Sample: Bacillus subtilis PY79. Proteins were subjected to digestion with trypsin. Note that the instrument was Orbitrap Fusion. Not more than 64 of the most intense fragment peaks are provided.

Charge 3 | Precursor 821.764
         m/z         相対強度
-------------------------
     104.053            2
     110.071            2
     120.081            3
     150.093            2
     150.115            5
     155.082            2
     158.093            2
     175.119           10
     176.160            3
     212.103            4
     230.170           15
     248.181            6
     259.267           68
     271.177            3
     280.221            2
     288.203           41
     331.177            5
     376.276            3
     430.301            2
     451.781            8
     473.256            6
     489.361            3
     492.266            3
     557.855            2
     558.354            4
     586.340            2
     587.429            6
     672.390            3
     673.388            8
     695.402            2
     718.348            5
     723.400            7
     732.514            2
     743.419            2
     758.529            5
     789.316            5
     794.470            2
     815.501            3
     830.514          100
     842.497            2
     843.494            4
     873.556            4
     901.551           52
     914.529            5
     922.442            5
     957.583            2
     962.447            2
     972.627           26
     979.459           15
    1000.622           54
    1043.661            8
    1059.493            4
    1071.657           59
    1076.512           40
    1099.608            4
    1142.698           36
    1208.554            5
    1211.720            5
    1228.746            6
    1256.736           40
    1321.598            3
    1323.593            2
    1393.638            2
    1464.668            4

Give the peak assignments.
175.119 = y1 | 288.203 = y2 | 718.348 = y6 | 922.442 = y8 | 979.459 = y9 | 1076.512 = y10 | 1321.598 = y12 | 587.429 = b1 | 830.514 = b3 | 901.551 = b4 | 1000.622 = b5 | 1071.657 = b6 | 1142.698 = b7 | 1256.736 = b8 | 158.093 = y1-17 | 271.177 = y2-17 | 1059.493 = y10-17 | 873.556 = a4 | 972.627 = a5 | 1043.661 = a6 | 1228.746 = a8 | 155.082 = int PG | 212.103 = int PGG | 104.053 = imm(M) | 120.081 = imm(F) | 230.170 = tag ion

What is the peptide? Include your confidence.
[TMT6plex]-K[TMT6plex]QDAVAANMPGGFSNNDIR
Certainty: 99%
Also possible: -

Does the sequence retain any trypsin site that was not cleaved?
Yes; the enzyme missed 1, after K1.

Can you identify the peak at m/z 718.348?
The peak at m/z 718.348 is assigned to y6, which represents the last 6 residues (SNNDIR), charge 1+.

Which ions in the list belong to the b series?
b1, b3, b4, b5, b6, b7 and b8.

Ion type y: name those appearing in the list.
y1, y2, y6, y8, y9, y10 and y12.